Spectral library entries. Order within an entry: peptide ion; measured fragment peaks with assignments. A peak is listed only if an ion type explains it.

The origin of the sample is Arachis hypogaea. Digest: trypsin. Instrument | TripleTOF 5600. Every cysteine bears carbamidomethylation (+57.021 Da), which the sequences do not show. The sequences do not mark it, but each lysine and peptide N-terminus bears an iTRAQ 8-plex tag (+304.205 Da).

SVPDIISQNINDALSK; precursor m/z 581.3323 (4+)
[
451.318 / 999 "y1+"
491.312 / 649 "b2+"
538.345 / 641 "y2+"
703.384 / 583 "b4+"
816.472 / 498 "b5+"
392.248 / 393 "b1+"
473.305 / 180 "b2-H2O+"
326.168 / 173 "int(PDI)"
651.439 / 171 "y3+"
929.576 / 147 "b6+"
305.211 / 122 "intact tag"
463.325 / 113 "a2+"
722.463 / 102 "y4+"
439.252 / 91 "int(PDII)"
]
ID confidence: firm

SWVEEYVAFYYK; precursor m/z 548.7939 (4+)
[
136.075 / 999 "Imm-Y"
451.326 / 319 "y1+"
392.244 / 256 "b1+"
614.375 / 250 "y2+"
578.335 / 194 "b2+"
935.470 / 171 "b5+"
259.092 / 150 "int(EE)"
159.092 / 142 "Imm-W"
677.401 / 124 "b3+"
806.424 / 115 "b4+"
560.315 / 92 "b2-H2O+"
293.113 / 72 "int(EY)"
305.213 / 69 "intact tag"
235.146 / 66 "int(YV-CO)"
777.445 / 65 "y3+"
1098.540 / 61 "b6+"
263.137 / 53 "int(YV)"
265.121 / 50 "int(EY-CO)"
231.100 / 47 "int(EE-CO)"
102.055 / 44 "Imm-E"
]
ID confidence: firm

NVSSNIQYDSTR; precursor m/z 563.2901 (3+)
[
769.349 / 999 "y6+"
806.436 / 982 "b5+"
136.074 / 838 "Imm-Y"
518.324 / 836 "b2+"
641.300 / 779 "y5+"
419.256 / 728 "b1+"
175.120 / 607 "y1+"
605.349 / 544 "b3+"
478.233 / 497 "y4+"
363.205 / 375 "y3+"
752.329 / 373 "y6-NH3+"
882.437 / 303 "y7+"
587.345 / 239 "b3-H2O+"
533.256 / 220 "y9-H2O++"
674.374 / 220 "b4-H2O+"
]
ID confidence: firm